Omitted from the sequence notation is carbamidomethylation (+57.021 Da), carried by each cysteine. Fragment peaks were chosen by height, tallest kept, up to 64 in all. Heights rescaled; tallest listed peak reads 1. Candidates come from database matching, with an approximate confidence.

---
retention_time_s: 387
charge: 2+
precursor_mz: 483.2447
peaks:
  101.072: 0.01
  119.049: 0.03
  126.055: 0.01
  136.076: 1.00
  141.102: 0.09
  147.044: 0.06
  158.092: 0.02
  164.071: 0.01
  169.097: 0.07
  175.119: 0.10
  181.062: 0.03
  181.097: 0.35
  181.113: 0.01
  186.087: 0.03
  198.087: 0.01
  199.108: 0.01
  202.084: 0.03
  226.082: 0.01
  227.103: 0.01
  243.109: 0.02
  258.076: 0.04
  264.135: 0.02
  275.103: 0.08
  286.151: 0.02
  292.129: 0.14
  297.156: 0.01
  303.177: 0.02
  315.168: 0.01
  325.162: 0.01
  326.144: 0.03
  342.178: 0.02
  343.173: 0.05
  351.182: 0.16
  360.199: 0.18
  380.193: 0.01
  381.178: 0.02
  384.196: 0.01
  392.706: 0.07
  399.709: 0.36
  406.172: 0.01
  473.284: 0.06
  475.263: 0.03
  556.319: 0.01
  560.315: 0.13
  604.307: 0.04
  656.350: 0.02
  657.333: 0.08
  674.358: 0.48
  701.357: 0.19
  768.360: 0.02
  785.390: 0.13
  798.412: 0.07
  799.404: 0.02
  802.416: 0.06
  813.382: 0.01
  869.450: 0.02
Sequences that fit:
- YQNSIGQR 99%
Modifications: none | Calculated monoisotopic mass: 964.4726 Da | Precursor error: +2.3 ppm | Cleavages seen: 7 of 7 | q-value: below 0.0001 | Neutral mass: 964.475 Da | Order not shown by the fragments: none
Assigned peaks:
136.076  Imm-Y
674.358  y_6
360.199  y_3
292.129  b_2
560.315  y_5
785.390  y_7-NH3
175.119  y_1
275.103  b_2-NH3
657.333  y_6-NH3
392.706  y_7-H2O(2+)
473.284  y_4
802.416  y_7
343.173  y_3-NH3
186.087  int GQ
286.151  y_2-NH3
303.177  y_2
656.350  y_6-H2O
243.109  int QN
158.092  y_1-NH3
264.135  a_2
315.168  int NSI
406.172  b_3
297.156  int NSI-H2O
101.072  Imm-Q

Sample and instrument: The material is from Chlamydomonas reinhardtii. Recorded for this sample: strain: 21gr (CC-1690, mt+); genotype: wild type; material: cilia. Digestion of the proteins employed trypsin. Peptides were fragmented with HCD and the spectra were recorded on Q Exactive HF.